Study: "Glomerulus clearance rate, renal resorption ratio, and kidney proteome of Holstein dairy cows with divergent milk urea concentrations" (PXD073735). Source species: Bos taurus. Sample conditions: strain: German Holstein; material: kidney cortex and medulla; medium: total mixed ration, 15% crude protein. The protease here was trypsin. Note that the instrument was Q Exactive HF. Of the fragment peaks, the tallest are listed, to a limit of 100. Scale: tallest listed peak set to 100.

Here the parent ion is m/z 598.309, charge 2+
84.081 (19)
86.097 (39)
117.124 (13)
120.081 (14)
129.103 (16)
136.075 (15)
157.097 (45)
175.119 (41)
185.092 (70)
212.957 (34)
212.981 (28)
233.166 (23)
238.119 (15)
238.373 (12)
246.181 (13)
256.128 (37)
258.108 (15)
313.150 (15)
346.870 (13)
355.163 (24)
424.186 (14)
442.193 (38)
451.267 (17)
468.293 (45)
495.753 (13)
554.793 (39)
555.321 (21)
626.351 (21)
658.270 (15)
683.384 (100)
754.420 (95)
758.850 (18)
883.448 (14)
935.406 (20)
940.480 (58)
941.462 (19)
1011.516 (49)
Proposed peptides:
  SPAGEAGASPPVR (prob. 99%)
Chemical formula: C50H82N16O18 | Calculated mass: 1194.5993 Da | Intensity explained: 71% | Cleavages seen: 10 of 12 | Species: Bos taurus | Observed mass: 1194.603 Da | Order not shown by the fragments: P10-V12
Labelled peaks:
* 157.097 = a2+
* 175.119 = y1+
* 185.092 = b2+
* 238.119 = b3-H2O+
* 256.128 = b3+
* 258.108 = internal AGE
* 313.150 = b4+
* 355.163 = internal PAGE
* 424.186 = b5-H2O+
* 442.193 = b5+
* 451.267 = y4-NH3+
* 468.293 = y4+
* 554.793 = y12++
* 555.321 = y5+
* 626.351 = y6+
* 683.384 = y7+
* 754.420 = y8+
* 883.448 = y9+
* 940.480 = y10+
* 1011.516 = y11+